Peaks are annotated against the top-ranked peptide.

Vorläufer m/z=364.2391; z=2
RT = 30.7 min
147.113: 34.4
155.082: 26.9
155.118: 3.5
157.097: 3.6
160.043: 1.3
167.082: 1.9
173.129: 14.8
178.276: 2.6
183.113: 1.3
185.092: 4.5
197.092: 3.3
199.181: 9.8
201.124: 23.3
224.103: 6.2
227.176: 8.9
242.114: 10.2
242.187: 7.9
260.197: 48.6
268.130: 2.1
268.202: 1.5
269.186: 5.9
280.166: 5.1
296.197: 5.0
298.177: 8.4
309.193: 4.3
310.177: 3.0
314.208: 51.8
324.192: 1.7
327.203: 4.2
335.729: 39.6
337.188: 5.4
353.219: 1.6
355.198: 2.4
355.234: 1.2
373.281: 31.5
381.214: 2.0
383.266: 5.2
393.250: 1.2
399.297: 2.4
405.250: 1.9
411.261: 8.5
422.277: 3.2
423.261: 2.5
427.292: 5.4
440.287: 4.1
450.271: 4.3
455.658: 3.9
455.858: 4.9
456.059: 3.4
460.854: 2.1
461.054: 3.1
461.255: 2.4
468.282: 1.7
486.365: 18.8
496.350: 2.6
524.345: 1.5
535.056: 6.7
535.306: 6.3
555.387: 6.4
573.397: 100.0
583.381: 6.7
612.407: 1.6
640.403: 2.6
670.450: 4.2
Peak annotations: [(573.397, "y5"), (314.208, "int SLL"), (260.197, "y2"), (335.729, "y6 2+"), (147.113, "y1"), (373.281, "y3"), (155.082, "b2"), (201.124, "int SL"), (486.365, "y4"), (173.129, "int SL-CO"), (242.114, "b3"), (199.181, "int LL-CO"), (227.176, "int LL"), (411.261, "int PSLL"), (298.177, "int PSL"), (242.187, "y2-H2O"), (555.387, "y5-H2O"), (224.103, "b3-H2O"), (337.188, "b4-H2O"), (427.292, "int SLLL"), (280.166, "int PSL-H2O"), (296.197, "int SLL-H2O"), (185.092, "int PS"), (450.271, "b5-H2O"), (670.450, "y6"), (327.203, "a4"), (440.287, "a5"), (157.097, "int PS-CO"), (355.198, "b4"), (167.082, "int PS-H2O"), (468.282, "b5"), (524.345, "int PSLLL"), (183.113, "int SL-H2O"), (355.234, "precursor-H2O 2+")]
Hits:
- GPSLLLK, probability 99%
Mods: none | Theoretical neutral mass: 726.4640 Da | Matched intensity: 84% | Bonds covered: 6 of 6 | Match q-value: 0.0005 | Species: Homo sapiens

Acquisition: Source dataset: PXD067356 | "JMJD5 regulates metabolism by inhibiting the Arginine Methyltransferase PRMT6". Species listed for the study: Homo sapiens and Mus musculus. Sample conditions: genotype: JMJD5 catalytically dead mutant. Peptides were generated by digestion with trypsin. Note that the data were acquired on Orbitrap Fusion Lumos with HCD fragmentation.